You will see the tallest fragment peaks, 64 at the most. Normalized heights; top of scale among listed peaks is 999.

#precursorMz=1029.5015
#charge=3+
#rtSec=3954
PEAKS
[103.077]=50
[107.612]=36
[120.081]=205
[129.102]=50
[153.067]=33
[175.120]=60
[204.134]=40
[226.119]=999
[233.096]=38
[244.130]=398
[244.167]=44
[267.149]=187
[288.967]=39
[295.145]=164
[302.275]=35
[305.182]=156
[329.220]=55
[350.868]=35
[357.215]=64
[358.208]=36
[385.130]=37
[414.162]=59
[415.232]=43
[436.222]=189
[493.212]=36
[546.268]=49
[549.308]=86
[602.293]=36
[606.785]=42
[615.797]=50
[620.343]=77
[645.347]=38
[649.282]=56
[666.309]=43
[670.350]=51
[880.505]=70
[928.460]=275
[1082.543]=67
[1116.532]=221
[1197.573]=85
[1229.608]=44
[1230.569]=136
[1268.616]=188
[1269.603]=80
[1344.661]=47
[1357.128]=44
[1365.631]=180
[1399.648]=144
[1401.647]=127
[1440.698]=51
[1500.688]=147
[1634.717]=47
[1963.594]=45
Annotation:
226.119: b3-H2O
244.130: b3
120.081: imm(F)
436.222: y4
1268.616: y12
1365.631: y25^2
305.182: y3
1500.688: y14
1399.648: y13
549.308: y5
1197.573: y11
1269.603: b24^2
620.343: y6
880.505: y8
1082.543: y10
357.215: b4
414.162: PNSD internal
329.220: a4
670.350: PNSDKK internal
129.102: y1-H2O
1357.128: y25-NH3^2
204.134: y2
233.096: TM internal
358.208: y7-H2O^2
Likeliest peptide: GSVLPNSDKKADC(cam)TITMADSDFLALMTGK
ID confidence: probable, 90%
Not ruled out: none found
Mods: carbamidomethylation on C13
Formula: C130H216N34O46S3
Theoretical neutral mass: 3085.4770 Da
Explained intensity: 63%
Cleavages seen: 13 of 28

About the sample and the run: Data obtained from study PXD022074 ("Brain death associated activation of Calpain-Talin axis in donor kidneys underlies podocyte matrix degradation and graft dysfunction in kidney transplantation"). The biological source of the sample is Homo sapiens. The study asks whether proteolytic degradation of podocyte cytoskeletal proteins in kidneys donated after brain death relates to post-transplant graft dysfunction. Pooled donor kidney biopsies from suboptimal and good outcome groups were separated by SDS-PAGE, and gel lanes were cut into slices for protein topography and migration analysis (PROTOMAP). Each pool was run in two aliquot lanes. The sample: run type: fraction series; material: kidney cortex biopsy, pooled; fraction: gel slice 23. Proteins were cut into peptides with trypsin. The mass spectrometer was Q Exactive HF.